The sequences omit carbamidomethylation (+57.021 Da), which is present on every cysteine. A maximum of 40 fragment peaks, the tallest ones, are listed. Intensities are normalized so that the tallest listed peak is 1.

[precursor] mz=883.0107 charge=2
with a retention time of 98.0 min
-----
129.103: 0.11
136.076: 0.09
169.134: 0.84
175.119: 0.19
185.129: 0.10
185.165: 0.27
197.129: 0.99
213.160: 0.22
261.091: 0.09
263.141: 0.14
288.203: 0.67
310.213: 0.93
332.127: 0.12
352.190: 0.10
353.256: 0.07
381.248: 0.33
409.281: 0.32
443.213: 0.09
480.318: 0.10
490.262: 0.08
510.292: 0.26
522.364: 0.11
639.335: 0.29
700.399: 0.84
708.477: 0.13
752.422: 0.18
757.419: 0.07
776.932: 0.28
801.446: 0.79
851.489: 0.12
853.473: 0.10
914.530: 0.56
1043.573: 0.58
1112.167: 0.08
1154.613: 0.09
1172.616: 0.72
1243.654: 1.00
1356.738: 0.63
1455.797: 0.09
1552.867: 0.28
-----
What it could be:
  VLPVLAEEITPISDLR (prob. 0.99)
Modified residues: none
Calculated monoisotopic mass: 1764.0033 Da
Matched intensity: 90%
Cleavages seen: 12 of 15
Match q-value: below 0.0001
Residues whose order the peaks leave open: V1-L2, P11-I12, S13-D14
Fragment ions: 169.13 PV-28 internal; 175.12 y(1); 185.13 LA internal; 185.17 a(2); 197.13 PV internal; 213.16 b(2); 288.20 y(2); 310.21 b(3); 381.25 PVLA internal; 409.28 b(4); 443.21 LAEE internal; 490.26 y(4); 510.29 PVLAE internal; 522.36 b(5); 639.34 PVLAEE internal; 700.40 y(6); 776.93 y(14)^2; 801.45 y(7); 851.49 b(8); 914.53 y(8); 1043.57 y(9); 1154.61 y(10)-18; 1172.62 y(10); 1243.65 y(11); 1356.74 y(12); 1455.80 y(13); 1552.87 y(14)

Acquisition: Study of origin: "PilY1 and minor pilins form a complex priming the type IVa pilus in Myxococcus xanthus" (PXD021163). Sample organism: Myxococcus xanthus DK 1622. Cells lysed in 2% SLS at 95 °C, reduced (TCEP), alkylated (iodoacetamide), acetone precipitated, trypsin digested, C18 desalted; nanoLC C18 120 min gradient on Q Exactive Plus, data-dependent MS/MS, label-free quantification (iBAQ). Recorded for this sample: strain: DK1622 derivative. Protease for the digest: trypsin.